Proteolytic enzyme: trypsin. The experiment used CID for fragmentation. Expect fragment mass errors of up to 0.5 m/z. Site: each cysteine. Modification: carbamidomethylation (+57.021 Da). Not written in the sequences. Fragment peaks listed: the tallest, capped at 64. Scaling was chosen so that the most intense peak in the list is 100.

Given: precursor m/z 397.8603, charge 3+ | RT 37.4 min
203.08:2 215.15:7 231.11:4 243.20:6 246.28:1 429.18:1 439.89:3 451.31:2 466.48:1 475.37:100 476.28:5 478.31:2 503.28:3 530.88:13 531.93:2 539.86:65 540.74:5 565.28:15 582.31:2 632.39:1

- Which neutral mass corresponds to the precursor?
  Computed: 1190.559 Da. Method: (m/z − 1.00728) × 3.

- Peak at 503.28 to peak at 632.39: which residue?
  The spacing of 129.11 matches glutamate (E), whose residue mass is 129.04.

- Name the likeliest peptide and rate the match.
  IEADMEEARK, probability 0.99

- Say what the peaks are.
  b2 (243.20), y7^2 (439.89), y8^2 (475.37), y4 (503.28), y9-18^2 (530.88), y9^2 (539.86), y5 (632.39)

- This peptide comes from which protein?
  Thiol:disulfide interchange protein (AZI86_10155, A0A150WSL8, Bdellovibrio bacteriovorus), residues 214 to 223; it is shared, with other genes numbering 3.

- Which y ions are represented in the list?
  y4, y5, y7, y8 and y9.